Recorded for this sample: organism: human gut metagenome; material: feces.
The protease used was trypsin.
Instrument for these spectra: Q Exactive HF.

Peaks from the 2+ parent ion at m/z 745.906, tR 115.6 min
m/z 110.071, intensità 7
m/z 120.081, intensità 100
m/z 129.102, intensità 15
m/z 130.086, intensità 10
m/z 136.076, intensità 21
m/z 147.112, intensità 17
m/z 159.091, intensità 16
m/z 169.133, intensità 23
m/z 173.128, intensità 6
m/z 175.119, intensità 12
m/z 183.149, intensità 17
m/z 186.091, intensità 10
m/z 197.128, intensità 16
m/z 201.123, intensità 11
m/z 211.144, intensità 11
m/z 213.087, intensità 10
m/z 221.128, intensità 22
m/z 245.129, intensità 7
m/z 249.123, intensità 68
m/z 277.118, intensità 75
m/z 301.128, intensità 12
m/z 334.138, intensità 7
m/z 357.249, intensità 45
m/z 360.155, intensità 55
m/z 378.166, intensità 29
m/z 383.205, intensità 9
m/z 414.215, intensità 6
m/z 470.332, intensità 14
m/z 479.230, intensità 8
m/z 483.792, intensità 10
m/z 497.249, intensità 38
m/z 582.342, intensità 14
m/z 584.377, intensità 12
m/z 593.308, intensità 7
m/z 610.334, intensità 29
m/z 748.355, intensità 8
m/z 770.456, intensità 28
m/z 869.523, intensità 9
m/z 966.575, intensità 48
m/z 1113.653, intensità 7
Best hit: FETFPVWNLPLK
Estimated confidence: 0.99
Mods: none
Matched intensity: 83%
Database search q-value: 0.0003
Peak identities:
imm(F): 120.081
y1-18: 129.102
y1-17: 130.086
y1: 147.112
imm(W): 159.091
internal PV-28: 169.133
internal LP-28: 183.149
internal PV: 197.128
internal LP: 211.144
internal FP: 245.129
a2: 249.123
b2: 277.118
internal WN: 301.128
y3: 357.249
b3-18: 360.155
b3: 378.166
internal PVW: 383.205
internal WNL: 414.215
y4: 470.332
y8(2+): 483.792
internal PVWN: 497.249
y5: 584.377
internal PVWNL: 610.334
y6: 770.456
y7: 869.523
y8: 966.575
y9: 1113.653